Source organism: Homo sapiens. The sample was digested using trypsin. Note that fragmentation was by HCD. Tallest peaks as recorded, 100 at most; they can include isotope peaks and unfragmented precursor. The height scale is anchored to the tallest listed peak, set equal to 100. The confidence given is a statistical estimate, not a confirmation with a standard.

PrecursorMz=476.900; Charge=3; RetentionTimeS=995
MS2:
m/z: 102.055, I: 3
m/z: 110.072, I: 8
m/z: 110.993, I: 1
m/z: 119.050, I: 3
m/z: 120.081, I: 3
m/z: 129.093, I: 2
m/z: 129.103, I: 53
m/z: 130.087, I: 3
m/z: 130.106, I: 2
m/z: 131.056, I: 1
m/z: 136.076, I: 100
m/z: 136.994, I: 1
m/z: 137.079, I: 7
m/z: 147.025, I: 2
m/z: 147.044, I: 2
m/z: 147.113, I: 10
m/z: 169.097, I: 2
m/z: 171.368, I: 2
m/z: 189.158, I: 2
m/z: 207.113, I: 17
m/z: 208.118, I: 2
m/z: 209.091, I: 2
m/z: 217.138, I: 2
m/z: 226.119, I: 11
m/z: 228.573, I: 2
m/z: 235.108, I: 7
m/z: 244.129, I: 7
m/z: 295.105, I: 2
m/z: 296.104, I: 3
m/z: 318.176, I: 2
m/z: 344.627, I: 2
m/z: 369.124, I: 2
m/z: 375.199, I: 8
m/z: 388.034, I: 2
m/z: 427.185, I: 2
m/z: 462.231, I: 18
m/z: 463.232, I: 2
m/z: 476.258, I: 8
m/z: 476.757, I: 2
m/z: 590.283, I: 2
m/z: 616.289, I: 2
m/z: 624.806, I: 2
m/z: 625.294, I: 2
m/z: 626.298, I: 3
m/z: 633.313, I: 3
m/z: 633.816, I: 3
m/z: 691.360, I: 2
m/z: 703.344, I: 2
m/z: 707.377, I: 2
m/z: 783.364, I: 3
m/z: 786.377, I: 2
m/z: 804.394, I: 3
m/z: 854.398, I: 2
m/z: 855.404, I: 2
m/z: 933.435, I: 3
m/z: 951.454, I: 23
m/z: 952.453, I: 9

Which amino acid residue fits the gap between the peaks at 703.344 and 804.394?
Between the peaks lies a gap of 101.050, matching threonine (T), for which the residue mass is 101.048.

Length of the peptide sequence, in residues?
It contains 14 residues.

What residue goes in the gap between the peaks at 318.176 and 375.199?
The observed gap, 57.023, agrees with the residue mass of glycine (G), 57.021.

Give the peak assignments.
- y1, 147.113
- y3, 318.176
- y4, 375.199
- y5, 462.231
- y6, 625.294
- y8, 783.364
- y9, 854.398
- y10, 951.454
- y13^2, 633.313
- b2, 235.108
- b7, 703.344
- b8, 804.394
- y1-H2O, 129.103
- y1-NH3, 130.087
- y2-NH3, 244.129
- b8-H2O, 786.377
- a2, 207.113
- int PA, 169.097
- int PAG, 226.119
- imm(Y), 136.076
- y1-H2O 13C, 130.106
- imm(Y) 13C, 137.079
- a2 13C, 208.118
- y5 13C, 463.232
- y13^2 13C, 633.816
- y10 13C, 952.453

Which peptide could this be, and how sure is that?
YADKPAGTYSGGNK
How sure: 90%

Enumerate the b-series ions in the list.
b2, b7 and b8.